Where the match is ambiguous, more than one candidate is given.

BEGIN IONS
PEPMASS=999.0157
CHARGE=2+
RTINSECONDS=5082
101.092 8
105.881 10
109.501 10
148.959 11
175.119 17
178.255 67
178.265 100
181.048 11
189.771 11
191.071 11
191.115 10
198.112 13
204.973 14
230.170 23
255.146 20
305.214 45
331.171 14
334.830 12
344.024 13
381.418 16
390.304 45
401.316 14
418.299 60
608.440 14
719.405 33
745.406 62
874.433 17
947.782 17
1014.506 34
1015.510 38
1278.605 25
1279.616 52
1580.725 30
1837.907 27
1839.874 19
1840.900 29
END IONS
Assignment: (tmtpro)-IWDYTPGDC(cam)SILPR
Conf.: 90%
Alternatives: nothing close
Modified residues: a TMTpro tag on the N-terminus and carbamidomethylation on C9 | Molecular formula: C84[13C]7H138N20[15N]2O26S | Calculated mass: 1996.0049 Da | Error: +6.0 ppm | Bonds covered: 5 of 13 | Observed mass: 1996.017 Da | Order not fixed by the main ion series: W2-D3, Y4-T5, P6-D8, C9-P13
Ion assignments:
175.119: y1
255.146: y2-17
305.214: tag ion
390.304: a1
418.299: b1
719.405: b3
745.406: y6
1014.506: y9
1015.510: y9 M+1
1278.605: y11

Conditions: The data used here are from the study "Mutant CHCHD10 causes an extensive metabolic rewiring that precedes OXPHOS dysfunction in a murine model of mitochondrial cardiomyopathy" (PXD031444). organism=Mus musculus. Recorded for this sample: material: heart. The digestion used trypsin. Instrument: Orbitrap Fusion Lumos (fragmentation by HCD).